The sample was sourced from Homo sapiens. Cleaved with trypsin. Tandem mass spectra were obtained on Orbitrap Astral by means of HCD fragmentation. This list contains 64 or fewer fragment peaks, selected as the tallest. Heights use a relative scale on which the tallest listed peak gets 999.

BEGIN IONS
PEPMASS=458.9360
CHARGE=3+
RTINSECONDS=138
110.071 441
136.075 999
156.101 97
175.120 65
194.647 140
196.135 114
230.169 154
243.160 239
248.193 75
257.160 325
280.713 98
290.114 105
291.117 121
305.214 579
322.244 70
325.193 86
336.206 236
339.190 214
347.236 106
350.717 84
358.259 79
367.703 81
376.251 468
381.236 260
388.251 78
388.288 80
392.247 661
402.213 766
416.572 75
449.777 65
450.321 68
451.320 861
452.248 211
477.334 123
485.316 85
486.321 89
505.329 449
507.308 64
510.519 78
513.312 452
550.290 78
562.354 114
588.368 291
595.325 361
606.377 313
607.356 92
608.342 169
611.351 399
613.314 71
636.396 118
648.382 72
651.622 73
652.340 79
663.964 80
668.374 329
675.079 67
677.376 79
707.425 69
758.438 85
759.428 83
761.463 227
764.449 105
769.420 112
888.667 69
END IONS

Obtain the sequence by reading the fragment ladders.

The neutral mass is 1373.786 Da for the 3+ precursor at m/z 458.9360.

y series, read from the C-terminus, beginning at water plus a proton (19.018):
y1 451.320: +432.302 = K(+304.21)
y2 611.351: +160.031 = C(+57.02)
y3 668.374: +57.023 = G
y4 769.420: +101.046 = T
Step from the last y ion to MH+: 605.37 = a gap (residues unknown)

The b ladder begins at 1.007 (a proton) and is read from the N-terminus:
b1 392.247: +391.240 = S with the terminal +304.21
b2 505.329: +113.082 = L/I
b3 606.377: +101.048 = T
b4 707.425: +101.048 = T
b5 764.449: +57.024 = G
Interval from the last b ion to the full peptide (MH+ less H2O): 592.33 = perhaps C(+57.02) + K(+304.21) (order unknown)

The matched peptide reads [TMTpro]-SITTGC[Carbamidomethyl]K[TMTpro] and has a calculated mass of 1373.783 Da. Caveat: nothing in these steps tells L from I.

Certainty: 99%
Peaks accounted for: intact tag = 305.214, b1 = 392.247, y1 = 451.320, a2 = 477.334, b2 = 505.329, b3-H2O = 588.368, b3 = 606.377, y2 = 611.351, y3 = 668.374, b4 = 707.425, b5 = 764.449, y4 = 769.420